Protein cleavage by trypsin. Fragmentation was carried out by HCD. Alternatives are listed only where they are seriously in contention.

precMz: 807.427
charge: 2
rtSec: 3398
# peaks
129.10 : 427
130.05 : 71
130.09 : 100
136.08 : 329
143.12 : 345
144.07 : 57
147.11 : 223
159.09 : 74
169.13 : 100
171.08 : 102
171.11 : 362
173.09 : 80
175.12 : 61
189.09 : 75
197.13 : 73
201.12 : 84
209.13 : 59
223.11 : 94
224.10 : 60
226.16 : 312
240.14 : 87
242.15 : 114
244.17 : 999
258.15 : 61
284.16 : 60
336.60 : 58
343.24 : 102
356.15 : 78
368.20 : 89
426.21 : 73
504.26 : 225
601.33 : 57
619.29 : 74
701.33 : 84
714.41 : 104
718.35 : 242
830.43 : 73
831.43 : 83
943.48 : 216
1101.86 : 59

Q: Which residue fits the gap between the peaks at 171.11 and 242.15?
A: The gap equals 71.04 and corresponds to alanine (A), which has a residue mass of 71.04.

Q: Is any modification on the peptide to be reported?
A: Yes. To report: deamidation on Q11.

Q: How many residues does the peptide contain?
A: Length: 15 residues.

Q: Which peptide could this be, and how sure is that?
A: GLATSLQNDLQ[+0.9840]EVPK
Est. probability: 0.98

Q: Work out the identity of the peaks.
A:
129.10 → y1-18
130.09 → y1-17
143.12 → a2
147.11 → y1
169.13 → VP-28 internal
171.08 → TS-18 internal
171.11 → b2
173.09 → AT internal
189.09 → TS internal
197.13 → VP internal
201.12 → SL internal
226.16 → y2-18
242.15 → b3
244.17 → y2
343.24 → y3
714.41 → y6
943.48 → y8

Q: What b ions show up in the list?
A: b2 and b3.